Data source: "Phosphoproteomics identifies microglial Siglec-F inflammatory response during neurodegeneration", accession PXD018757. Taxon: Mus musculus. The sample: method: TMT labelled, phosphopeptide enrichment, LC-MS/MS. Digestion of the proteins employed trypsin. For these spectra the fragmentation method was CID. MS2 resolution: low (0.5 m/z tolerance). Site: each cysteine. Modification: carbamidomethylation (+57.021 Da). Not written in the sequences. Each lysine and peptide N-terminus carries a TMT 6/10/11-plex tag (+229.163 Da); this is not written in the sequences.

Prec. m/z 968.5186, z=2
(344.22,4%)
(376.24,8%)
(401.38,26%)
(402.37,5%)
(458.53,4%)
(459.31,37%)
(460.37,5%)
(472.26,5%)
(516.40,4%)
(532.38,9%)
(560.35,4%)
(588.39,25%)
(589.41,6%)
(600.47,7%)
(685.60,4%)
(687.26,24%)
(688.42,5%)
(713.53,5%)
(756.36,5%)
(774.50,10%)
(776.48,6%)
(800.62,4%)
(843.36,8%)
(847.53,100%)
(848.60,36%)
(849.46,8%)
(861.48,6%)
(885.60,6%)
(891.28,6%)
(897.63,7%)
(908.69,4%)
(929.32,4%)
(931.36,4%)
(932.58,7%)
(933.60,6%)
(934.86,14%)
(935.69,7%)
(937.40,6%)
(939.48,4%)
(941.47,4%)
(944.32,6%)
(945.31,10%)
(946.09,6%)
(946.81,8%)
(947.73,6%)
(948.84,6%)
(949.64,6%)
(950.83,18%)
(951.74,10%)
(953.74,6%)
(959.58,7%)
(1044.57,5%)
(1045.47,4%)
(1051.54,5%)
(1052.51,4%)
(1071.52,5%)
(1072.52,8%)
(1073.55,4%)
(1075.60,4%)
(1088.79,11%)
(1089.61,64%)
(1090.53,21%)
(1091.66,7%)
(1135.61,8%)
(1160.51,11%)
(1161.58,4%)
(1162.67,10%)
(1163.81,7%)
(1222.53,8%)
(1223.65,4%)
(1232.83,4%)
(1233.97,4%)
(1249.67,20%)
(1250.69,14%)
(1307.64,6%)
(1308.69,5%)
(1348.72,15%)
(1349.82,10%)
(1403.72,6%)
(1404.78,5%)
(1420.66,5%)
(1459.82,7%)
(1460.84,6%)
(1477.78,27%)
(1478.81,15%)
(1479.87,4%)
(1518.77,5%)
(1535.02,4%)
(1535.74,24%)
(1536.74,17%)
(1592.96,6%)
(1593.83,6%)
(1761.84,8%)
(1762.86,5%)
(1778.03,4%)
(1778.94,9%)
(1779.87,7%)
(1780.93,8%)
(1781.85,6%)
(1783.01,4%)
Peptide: NDEVSSLDAFLDLIR [0.99]
Modifications: only the fixed ones
Monoisotopic mass: 1935.0152 Da
Precursor error: +3.8 ppm
Intensity explained: 67%
Cleavages seen: 12 of 14
Protein: Excitatory amino acid transporter 2 (Slc1a2, P43006)
Residues: 159-173
Peak annotations: 401.38 y3 | 516.40 y4 | 776.48 y6 | 847.53 y7 | 1075.60 y9 | 1162.67 y10 | 1249.67 y11 | 1348.72 y12 | 1477.78 y13 | 1592.96 y14 | 344.22 b1 | 459.31 b2 | 588.39 b3 | 687.26 b4 | 774.50 b5 | 861.48 b6 | 1089.61 b8 | 1160.51 b9 | 1307.64 b10 | 1420.66 b11 | 1535.74 b12 | 1761.84 b14 | 1459.82 y13-H2O | 756.36 b5-H2O | 843.36 b6-H2O | 1071.52 b8-H2O | 1072.52 b8-NH3 | 1403.72 b11-NH3 | 1518.77 b12-NH3 | 560.35 a3 | 959.58 p-H2O++ | 402.37 y3 isotope | 460.37 b2 isotope | 589.41 b3 isotope | 688.42 b4 isotope | 848.60 y7 isotope | 1073.55 b8-NH3 isotope | 1090.53 b8 isotope | 1161.58 b9 isotope | 1163.81 y10 isotope | 1250.69 y11 isotope | 1308.69 b10 isotope | 1349.82 y12 isotope | 1404.78 b11-NH3 isotope | 1478.81 y13 isotope | 1536.74 b12 isotope | 1593.83 y14 isotope | 1762.86 b14 isotope